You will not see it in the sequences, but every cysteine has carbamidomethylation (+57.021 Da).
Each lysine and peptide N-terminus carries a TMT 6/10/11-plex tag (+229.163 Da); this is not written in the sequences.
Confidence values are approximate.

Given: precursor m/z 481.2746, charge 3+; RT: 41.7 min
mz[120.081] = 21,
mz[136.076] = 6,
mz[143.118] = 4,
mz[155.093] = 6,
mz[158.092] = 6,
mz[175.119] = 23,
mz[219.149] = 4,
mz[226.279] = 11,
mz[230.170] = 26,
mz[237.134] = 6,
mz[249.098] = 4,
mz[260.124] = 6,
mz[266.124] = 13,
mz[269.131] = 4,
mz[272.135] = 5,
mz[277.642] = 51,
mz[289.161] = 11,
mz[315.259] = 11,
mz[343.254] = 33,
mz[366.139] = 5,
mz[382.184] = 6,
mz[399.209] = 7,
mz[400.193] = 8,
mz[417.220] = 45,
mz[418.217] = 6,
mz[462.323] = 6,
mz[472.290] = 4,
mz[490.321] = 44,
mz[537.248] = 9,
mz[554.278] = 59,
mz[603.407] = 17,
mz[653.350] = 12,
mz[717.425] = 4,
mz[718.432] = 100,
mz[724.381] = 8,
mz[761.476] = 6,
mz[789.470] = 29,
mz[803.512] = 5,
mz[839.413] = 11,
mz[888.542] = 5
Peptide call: LFLDAVHQNR (99%)
Molecular formula: C62[13C]4H105N18[15N]O17
Calculated monoisotopic mass: 1440.8040 Da
Bonds covered: 9 of 9
Source protein: Ubiquitin carboxyl-terminal hydrolase 37 (USP37, Q86T82)
Position in protein: 97-106
Order not shown by the fragments: none
Interpreted peaks:
120.081: Imm-F
158.092: y1-NH3
175.119: y1
230.170: tag ion
237.134: int VH
266.124: int HQ
269.131: y4-NH3++
272.135: y2-NH3
277.642: y4++
289.161: y2
315.259: a1
343.254: b1
399.209: y3-H2O
400.193: y3-NH3
417.220: y3
462.323: a2
490.321: b2
537.248: y4-NH3
554.278: y4
603.407: b3
653.350: y5
718.432: b4
724.381: y6
761.476: a5
789.470: b5
839.413: y7
888.542: b6

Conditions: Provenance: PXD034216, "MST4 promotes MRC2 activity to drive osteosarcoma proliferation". Taxon: Homo sapiens. Experimental condition: strain: SaOS-2; material: osteosarcoma cells; tmt mix: MST4 overexpression and empty vector control, three replicates each. Enzyme used for proteolysis: trypsin. Fragmentation was carried out by HCD, with Orbitrap Fusion as the instrument.